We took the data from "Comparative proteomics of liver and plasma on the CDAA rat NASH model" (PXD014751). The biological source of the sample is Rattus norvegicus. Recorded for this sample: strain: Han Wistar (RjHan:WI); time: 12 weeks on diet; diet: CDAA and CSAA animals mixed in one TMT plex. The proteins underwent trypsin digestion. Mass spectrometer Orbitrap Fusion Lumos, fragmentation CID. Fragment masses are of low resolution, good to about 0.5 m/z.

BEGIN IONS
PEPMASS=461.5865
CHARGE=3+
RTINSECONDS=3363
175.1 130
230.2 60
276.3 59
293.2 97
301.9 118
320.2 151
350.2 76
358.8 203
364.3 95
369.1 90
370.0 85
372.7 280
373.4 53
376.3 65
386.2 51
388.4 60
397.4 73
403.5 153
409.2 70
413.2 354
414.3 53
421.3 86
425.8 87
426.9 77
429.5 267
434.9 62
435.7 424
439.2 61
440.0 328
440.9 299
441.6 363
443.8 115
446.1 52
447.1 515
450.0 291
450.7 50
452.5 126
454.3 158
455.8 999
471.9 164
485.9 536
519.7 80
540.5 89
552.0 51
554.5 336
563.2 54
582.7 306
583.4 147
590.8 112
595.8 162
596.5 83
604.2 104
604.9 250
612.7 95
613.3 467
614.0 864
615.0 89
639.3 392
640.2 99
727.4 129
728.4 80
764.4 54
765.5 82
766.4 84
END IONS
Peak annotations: 175.1 -> y1 +R, 276.3 -> y2 +T, 413.2 -> y3 +H, 639.3 -> y5 +PE, 320.2 -> y5++, 450.7 -> y7++ +FN, 386.2 -> b1 +[TMT6plex]-R, 372.7 -> b4++ +PFN, 421.3 -> b5++ +P, 485.9 -> b6++ +E, 554.5 -> b7++ +H, 604.9 -> b8++ +T, 613.3 -> b3-NH3, 455.8 -> precursor-H2O+++, 414.3 -> y3 isotope, 640.2 -> y5 isotope
Suggested sequence: [TMT6plex]-RPFNPEHTR
Reliability: firm, 99%
Modifications: a TMT 6/10/11-plex tag on the N-terminus
Precursor mass error: -3.0 ppm
Explained intensity: 37%
Backbone bonds with an ion: 7 of 8
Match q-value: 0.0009
Precursor neutral mass: 1381.738 Da
Order not fixed by the main ion series: F3-N4